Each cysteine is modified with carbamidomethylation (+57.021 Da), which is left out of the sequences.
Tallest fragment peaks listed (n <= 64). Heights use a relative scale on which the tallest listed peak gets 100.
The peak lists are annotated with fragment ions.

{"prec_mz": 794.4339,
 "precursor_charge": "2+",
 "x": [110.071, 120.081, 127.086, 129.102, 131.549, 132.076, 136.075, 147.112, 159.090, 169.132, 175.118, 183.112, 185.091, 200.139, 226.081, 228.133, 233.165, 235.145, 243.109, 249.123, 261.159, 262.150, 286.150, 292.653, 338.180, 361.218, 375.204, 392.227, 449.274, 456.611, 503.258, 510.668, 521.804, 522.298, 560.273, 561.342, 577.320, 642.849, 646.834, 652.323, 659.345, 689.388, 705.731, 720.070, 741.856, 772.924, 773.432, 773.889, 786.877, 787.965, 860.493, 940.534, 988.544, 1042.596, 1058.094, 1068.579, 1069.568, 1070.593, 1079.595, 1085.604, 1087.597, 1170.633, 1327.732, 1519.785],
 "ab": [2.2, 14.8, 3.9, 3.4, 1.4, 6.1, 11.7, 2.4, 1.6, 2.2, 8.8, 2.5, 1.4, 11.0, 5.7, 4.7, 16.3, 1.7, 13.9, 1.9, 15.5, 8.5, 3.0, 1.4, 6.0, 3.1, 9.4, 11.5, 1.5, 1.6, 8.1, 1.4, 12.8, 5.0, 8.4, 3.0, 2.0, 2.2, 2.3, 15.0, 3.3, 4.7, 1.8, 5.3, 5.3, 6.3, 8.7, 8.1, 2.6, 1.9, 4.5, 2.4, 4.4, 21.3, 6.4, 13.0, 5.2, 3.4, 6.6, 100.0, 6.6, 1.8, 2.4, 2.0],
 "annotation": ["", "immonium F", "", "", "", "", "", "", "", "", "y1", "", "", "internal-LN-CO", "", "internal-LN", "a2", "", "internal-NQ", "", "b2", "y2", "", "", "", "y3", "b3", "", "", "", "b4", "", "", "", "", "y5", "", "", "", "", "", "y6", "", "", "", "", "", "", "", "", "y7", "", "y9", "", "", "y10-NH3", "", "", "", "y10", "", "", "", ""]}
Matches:
* FLNQPGAK[Carbamyl]QSLVSR 90%
PTMs: carbamylation on K8
Explained intensity: 52%
Cleavages seen: 10 of 13
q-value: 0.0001
Measured neutral mass: 1586.853 Da
Residues whose order the peaks leave open: F1-L2, G6-A7, S10-L11

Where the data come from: Species of origin: Pseudomonas aeruginosa BWHPSA046. Proteins were digested with trypsin. Spectra from Q Exactive Plus. Fragments with a clear isotope pattern were recalculated as singly charged ions.